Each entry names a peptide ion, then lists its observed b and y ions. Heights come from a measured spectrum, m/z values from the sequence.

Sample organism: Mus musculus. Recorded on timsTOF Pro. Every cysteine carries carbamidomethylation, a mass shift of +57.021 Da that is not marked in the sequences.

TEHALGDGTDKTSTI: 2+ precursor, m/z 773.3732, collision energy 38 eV
- 320.182 [0.221] [y_3]
- 368.156 [0.844] [b_3]
- 421.229 [0.545] [y_4]
- 439.194 [1.000] [b_4]
- 549.324 [0.539] [y_5]
- 552.278 [0.786] [b_5]
- 609.299 [0.682] [b_6]
- 664.351 [0.273] [y_6]
- 724.326 [0.208] [b_7]
- 765.399 [0.357] [y_7]
- 781.348 [0.318] [b_8]
- 822.420 [0.344] [y_8]
- 882.395 [0.325] [b_9]
- 937.447 [0.136] [y_9]
- 994.469 [0.364] [y_10]
- 997.422 [0.143] [b_10]

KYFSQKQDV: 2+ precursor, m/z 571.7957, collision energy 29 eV
- 361.172 [0.444] [y_3]
- 439.234 [0.889] [b_3]
- 489.267 [0.214] [y_4]
- 526.266 [0.854] [b_4]
- 617.325 [0.393] [y_5]
- 654.325 [0.444] [b_5]
- 704.357 [0.342] [y_6]
- 782.420 [0.641] [b_6]
- 851.426 [1.000] [y_7]
- 910.478 [0.265] [b_7]
- 1014.489 [0.846] [y_8]
- 1025.505 [0.598] [b_8]

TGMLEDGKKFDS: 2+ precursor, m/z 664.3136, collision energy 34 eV
- 368.145 [0.247] [y_3]
- 403.201 [0.476] [b_4]
- 496.240 [0.247] [y_4]
- 532.244 [0.392] [b_5]
- 624.335 [0.374] [y_5]
- 647.271 [0.343] [b_6]
- 681.357 [0.548] [y_6]
- 796.384 [1.000] [y_7]
- 832.387 [0.163] [b_8]
- 925.426 [0.416] [y_8]
- 960.482 [0.253] [b_9]
- 1038.510 [0.295] [y_9]

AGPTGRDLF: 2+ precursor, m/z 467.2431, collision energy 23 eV
- 327.166 [0.714] [b_4]
- 394.197 [0.564] [y_3]
- 550.298 [0.384] [y_4]
- 607.320 [1.000] [y_5]
- 655.316 [0.286] [b_7]
- 708.367 [0.662] [y_6]
- 768.400 [0.797] [b_8]
- 805.420 [0.511] [y_7]
- 862.442 [0.519] [y_8]

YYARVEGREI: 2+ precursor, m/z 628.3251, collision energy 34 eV
- 327.134 [0.833] [b_2]
- 398.171 [0.444] [b_3]
- 474.267 [0.736] [y_4]
- 554.272 [1.000] [b_4]
- 603.310 [0.653] [y_5]
- 653.341 [0.625] [b_5]
- 702.378 [0.694] [y_6]
- 782.383 [0.389] [b_6]
- 839.405 [0.264] [b_7]
- 929.516 [0.667] [y_8]

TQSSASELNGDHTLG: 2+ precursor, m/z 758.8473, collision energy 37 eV
- 317.146 [0.583] [b_3]
- 427.230 [0.417] [y_4]
- 475.215 [0.345] [b_5]
- 562.247 [1.000] [b_6]
- 599.278 [0.512] [y_6]
- 691.289 [0.976] [b_7]
- 713.321 [0.464] [y_7]
- 804.373 [0.440] [b_8]
- 826.405 [0.536] [y_8]
- 955.448 [0.798] [y_9]
- 1042.480 [0.631] [y_10]
- 1090.465 [0.476] [b_11]

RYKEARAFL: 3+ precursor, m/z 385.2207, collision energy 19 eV
- 320.172 [0.183] [b_2]
- 353.698 [0.411] [y_6++]
- 402.727 [0.406] [b_6++]
- 438.246 [0.333] [b_7++]
- 448.267 [0.417] [b_3]
- 499.277 [0.367] [y_8++]
- 506.309 [0.322] [y_4]
- 511.780 [1.000] [b_8++]
- 577.309 [0.250] [b_4]
- 577.346 [0.311] [y_5]
- 648.346 [0.211] [b_5]
- 706.388 [0.478] [y_6]
- 834.483 [0.450] [y_7]